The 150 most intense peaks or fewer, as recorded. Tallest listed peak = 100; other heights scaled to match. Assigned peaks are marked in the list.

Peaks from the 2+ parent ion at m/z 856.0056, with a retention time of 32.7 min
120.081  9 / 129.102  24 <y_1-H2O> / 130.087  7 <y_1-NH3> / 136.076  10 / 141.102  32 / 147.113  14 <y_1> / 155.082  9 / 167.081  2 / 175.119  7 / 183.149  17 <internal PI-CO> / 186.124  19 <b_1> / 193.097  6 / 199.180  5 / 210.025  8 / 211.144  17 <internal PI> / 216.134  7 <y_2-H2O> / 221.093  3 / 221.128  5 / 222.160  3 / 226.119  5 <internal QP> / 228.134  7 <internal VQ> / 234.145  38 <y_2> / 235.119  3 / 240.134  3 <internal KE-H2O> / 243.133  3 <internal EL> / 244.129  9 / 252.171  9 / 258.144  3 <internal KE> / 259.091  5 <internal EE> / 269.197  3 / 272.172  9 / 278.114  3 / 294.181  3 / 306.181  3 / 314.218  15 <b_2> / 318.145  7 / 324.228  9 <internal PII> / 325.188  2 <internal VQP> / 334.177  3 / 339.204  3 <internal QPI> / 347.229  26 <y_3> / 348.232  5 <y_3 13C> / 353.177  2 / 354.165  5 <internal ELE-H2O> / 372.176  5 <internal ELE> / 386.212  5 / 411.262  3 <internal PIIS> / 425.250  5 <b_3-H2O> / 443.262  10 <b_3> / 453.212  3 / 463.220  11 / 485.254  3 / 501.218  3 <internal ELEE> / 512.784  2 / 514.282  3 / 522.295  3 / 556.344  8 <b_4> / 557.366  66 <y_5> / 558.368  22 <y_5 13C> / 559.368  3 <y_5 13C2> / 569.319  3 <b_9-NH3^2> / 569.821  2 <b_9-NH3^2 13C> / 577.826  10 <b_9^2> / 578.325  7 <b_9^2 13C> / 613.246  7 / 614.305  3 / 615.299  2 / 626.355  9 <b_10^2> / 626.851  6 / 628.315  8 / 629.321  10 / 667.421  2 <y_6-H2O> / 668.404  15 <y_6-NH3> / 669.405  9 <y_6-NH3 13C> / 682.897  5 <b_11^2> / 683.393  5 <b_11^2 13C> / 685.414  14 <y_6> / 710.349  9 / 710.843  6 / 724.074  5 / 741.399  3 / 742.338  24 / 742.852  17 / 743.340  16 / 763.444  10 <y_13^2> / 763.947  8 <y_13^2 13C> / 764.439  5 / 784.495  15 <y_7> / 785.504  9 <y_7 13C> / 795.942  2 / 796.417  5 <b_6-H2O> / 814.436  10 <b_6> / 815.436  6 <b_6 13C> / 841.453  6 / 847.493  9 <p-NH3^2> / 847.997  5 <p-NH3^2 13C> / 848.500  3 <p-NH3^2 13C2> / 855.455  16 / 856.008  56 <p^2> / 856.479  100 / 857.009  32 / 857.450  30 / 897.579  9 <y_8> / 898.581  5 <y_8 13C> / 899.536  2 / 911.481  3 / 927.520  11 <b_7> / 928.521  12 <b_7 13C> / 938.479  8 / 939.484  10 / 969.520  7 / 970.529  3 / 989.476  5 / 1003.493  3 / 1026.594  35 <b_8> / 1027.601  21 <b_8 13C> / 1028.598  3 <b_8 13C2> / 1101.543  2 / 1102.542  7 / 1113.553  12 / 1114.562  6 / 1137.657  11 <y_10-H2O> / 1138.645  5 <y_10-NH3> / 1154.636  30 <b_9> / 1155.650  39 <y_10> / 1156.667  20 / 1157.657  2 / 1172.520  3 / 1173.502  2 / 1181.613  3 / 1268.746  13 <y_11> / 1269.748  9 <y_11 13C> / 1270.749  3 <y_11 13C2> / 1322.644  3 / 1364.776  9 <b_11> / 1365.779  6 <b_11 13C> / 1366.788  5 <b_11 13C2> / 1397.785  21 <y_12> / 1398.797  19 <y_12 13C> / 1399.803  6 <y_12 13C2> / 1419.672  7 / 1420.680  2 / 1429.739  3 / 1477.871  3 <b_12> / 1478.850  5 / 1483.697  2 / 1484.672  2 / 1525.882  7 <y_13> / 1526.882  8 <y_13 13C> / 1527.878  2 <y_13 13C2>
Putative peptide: (+57.02)-KKELEEIVQPIISK
Chance of being right: 55%
Alternative assignments: K(+57.02)KELEEIVQPIISK, probability 35%
Source protein: Endoplasmic reticulum chaperone BiP (HSPA5, P11021) | Protein's organism: Homo sapiens

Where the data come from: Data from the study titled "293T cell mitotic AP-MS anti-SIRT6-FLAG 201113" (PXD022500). Sample species: Homo sapiens. Sample details: strain: HEK293T; material: cells; treatment: paclitaxel (mitotic arrest); time: mitosis; medium: DMEM with 10% fetal bovine serum; extract: anti-FLAG immunoprecipitation, in-gel digest. Proteolytic enzyme: trypsin. Fragmentation by HCD; spectra measured on Q Exactive HF.